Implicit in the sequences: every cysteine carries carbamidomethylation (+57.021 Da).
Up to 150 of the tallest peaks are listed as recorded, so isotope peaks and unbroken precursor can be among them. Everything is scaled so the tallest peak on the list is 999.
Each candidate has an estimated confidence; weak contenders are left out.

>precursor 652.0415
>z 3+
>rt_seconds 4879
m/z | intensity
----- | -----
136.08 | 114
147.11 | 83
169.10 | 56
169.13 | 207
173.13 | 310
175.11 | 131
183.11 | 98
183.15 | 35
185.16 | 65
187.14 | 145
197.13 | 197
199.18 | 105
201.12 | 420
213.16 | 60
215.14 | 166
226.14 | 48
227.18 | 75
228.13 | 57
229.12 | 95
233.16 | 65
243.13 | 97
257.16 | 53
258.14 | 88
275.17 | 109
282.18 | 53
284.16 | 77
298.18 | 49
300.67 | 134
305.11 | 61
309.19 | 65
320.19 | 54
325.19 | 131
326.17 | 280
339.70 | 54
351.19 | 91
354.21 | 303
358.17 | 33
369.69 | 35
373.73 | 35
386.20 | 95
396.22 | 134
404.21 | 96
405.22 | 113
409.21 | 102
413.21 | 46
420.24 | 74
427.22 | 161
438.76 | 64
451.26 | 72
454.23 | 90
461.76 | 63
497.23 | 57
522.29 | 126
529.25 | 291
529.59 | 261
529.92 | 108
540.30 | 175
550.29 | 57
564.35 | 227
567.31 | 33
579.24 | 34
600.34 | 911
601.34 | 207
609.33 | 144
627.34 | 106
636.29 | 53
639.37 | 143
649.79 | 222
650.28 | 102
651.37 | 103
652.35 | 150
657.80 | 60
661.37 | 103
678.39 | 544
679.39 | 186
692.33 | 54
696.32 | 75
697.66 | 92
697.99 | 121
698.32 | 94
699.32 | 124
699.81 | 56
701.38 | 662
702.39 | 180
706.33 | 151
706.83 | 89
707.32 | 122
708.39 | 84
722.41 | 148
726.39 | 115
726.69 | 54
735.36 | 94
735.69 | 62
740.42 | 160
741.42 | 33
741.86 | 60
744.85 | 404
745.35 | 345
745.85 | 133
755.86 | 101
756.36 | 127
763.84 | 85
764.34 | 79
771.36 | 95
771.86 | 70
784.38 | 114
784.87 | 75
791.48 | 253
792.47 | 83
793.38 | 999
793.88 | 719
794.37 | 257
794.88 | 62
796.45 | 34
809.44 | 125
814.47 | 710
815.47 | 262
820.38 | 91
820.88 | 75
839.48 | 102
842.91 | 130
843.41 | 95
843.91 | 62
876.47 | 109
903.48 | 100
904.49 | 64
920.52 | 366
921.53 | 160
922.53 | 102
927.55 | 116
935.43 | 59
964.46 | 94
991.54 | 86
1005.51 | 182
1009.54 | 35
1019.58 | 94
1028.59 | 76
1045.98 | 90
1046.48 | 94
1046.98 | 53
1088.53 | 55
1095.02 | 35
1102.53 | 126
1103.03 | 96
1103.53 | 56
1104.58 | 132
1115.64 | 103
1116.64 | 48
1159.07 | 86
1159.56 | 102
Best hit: ISPVETIVSTIITPVEQK [0.99]
PTMs: none | Monoisotopic mass: 1953.1034 Da | Bonds covered: 13 of 17 | Residues the ladder does not order: I1-S2, V4-T6, P14-V15
Matched peaks: {"147.11": "y1", "173.13": "a2", "183.11": "b2-18", "201.12": "b2", "257.16": "y2-18", "258.14": "y2-17", "275.17": "y2", "284.16": "int. SPV", "298.18": "b3", "300.67": "y5^2", "326.17": "int. PVE", "351.19": "y6^2", "386.20": "y3-18", "404.21": "y3", "413.21": "int. SPVE", "427.22": "int. PVET", "454.23": "int. PVEQ", "540.30": "int. PVETI", "600.34": "y5", "601.34": "y5 13C", "609.33": "b6-18", "627.34": "b6", "639.37": "int. PVETIV", "701.38": "y6", "702.39": "y6 13C", "722.41": "b7-18", "740.42": "b7", "741.42": "b7 13C", "796.45": "y7-18", "814.47": "y7", "815.47": "y7 13C", "839.48": "b8", "927.55": "y8", "1009.54": "b10-18", "1028.59": "y9", "1115.64": "y10", "1116.64": "y10 13C"}

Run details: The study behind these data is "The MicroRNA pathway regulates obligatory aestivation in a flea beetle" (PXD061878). The biological source of the sample is Psylliodes chrysocephalus. Experimental condition: material: whole body, adult females (pool of 4). Enzyme: trypsin. Instrument: Q Exactive, HCD.